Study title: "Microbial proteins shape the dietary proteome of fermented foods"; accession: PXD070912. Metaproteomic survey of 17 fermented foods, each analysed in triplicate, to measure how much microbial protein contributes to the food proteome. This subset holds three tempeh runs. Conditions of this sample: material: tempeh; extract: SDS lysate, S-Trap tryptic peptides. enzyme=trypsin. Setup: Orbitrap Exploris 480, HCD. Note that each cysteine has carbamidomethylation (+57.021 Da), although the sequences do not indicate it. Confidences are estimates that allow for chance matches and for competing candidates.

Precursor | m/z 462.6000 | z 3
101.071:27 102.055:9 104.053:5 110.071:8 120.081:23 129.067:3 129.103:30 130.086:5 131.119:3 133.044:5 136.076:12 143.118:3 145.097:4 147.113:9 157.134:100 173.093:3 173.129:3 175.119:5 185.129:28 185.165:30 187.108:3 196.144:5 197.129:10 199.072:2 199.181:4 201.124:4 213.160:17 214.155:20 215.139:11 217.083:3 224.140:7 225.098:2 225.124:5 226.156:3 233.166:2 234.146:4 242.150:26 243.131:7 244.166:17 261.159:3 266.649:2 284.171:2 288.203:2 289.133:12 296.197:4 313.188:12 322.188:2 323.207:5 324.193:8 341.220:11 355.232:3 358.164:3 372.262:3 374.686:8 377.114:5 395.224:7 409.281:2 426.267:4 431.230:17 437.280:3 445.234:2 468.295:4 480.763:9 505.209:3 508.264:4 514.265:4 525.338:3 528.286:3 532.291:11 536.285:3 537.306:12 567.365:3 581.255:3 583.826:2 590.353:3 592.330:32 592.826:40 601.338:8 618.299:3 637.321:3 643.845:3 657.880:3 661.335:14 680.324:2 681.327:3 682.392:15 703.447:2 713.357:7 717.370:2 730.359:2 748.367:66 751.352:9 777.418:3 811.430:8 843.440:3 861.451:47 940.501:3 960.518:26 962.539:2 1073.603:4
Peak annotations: y1 +K 147.11; y2 +P 244.17; y3 +K 372.26; y4 +C 532.29; y4++ 266.65; y5 +E 661.34; y6 +S 748.37; y6++ 374.69; y7 +I 861.45; y7++ 431.23; y8 +V 960.52; y8++ 480.76; y9 +L 1073.60; y9++ 537.31; y10++ +Q 601.34; y11++ +L 657.88; b2 +AL 185.13; b3 +Q 313.19; b4 +L 426.27; b5 +V 525.34; y1-H2O 129.10; y1-NH3 130.09; y2-H2O 226.16; y3-NH3 355.23; y6-H2O 730.36; y7-H2O 843.44; y10-H2O++ 592.33; y10-NH3++ 592.83; a2 157.13; internal IS-CO 173.13; internal LV-CO 185.17; internal SE-H2O 199.07; internal IS 201.12; internal LV 213.16; internal LQ-CO 214.16; internal SE 217.08; internal LQ 242.15; internal CK 289.13; internal QLV 341.22; internal SEC 377.11; internal SECK 505.21; immonium Q 101.07; immonium E 102.06; immonium C(cam) 133.04
Interpretation: ALQLVISECKPK - 99%
Monoisotopic mass: 1384.7748 Da; Precursor error: +2.4 ppm; Observed mass: 1384.778 Da; Stretches of unproven order: none